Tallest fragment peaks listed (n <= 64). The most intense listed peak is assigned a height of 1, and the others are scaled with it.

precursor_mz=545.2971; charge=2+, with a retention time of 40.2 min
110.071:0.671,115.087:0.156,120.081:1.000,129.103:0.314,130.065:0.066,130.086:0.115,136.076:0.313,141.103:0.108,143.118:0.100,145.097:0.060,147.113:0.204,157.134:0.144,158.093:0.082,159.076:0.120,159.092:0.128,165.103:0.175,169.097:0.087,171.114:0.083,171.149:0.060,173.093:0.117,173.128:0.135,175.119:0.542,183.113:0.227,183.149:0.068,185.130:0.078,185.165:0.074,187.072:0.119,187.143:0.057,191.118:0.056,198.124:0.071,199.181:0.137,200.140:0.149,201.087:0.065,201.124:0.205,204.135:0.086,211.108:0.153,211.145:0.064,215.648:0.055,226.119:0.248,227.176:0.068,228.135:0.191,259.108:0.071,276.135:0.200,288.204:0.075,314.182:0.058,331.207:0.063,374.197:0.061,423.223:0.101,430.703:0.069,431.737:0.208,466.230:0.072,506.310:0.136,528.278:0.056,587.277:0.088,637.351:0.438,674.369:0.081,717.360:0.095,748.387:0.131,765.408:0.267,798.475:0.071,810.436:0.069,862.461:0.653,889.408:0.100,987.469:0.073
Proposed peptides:
* LNPQMAFIR [confident, 99%]
Modified residues: none
Chemical formula: C49H80N14O12S
Calculated monoisotopic mass: 1088.5801 Da
Mass error: -0.4 ppm
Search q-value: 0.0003
Species: Triticum aestivum
Measured neutral mass: 1088.580 Da
Matched peaks:
120.08 → F immonium
158.09 → y1-17
175.12 → y1
198.12 → int(PQ-28)
200.14 → a2
211.11 → b2-17
226.12 → int(PQ)
228.14 → b2
288.20 → y2
423.22 → y7-17^2
431.74 → y7^2
506.31 → y4
637.35 → y5
748.39 → y6-17
765.41 → y6
862.46 → y7

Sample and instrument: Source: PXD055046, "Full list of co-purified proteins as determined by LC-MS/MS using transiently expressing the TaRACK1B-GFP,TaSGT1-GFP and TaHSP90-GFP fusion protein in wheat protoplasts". The sample was sourced from Triticum aestivum. Sample conditions: material: protoplasts; genotype: transient expression of TaSGT1-GFP; treatment: bait TaSGT1-GFP; time: 16 h after transfection; extract: immunoprecipitation eluate. Digestion of the proteins employed trypsin. Fragmentation used: HCD.